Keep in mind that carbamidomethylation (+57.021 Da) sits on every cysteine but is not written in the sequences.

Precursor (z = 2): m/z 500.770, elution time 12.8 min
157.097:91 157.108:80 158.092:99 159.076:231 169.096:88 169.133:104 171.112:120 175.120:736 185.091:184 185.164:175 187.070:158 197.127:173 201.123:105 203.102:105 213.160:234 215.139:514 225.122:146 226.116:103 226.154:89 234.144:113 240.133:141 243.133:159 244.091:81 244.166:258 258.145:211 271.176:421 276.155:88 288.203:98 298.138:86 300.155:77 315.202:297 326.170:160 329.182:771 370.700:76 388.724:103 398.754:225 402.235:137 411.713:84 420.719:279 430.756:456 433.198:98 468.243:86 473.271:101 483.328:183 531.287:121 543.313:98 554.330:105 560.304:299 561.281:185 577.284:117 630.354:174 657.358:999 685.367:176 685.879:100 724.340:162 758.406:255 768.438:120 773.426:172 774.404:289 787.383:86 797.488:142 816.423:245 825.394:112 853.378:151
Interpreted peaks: 315.202: y3; 402.235: y4; 473.271: y5; 560.304: y6; 657.358: y7; 329.182: y7(2+); 758.406: y8; 243.133: b2; 201.123: y2-NH3; 370.700: y8-H2O(2+); 225.122: b2-H2O; 326.170: b3-H2O; 215.139: a2
Candidate: ELTPSASPAK, confident
Monoisotopic mass: 999.5237 Da; Precursor neutral mass: 999.525 Da; Order not fixed by the main ion series: E1-L2, P8-K10
Probable second peptide in the scan: DAGEVQEVR (2+, m/z 501.75): 175.120: y1; 187.070: b2; 244.091: b3; 531.287: y4; 630.354: y5; 816.423: y7

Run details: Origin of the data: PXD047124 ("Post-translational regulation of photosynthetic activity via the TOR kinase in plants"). Organism(s): Nicotiana benthamiana. Sample conditions: material: leaf. For digestion, trypsin was used. The mass spectrometer used was Q Exactive, with HCD as the fragmentation method.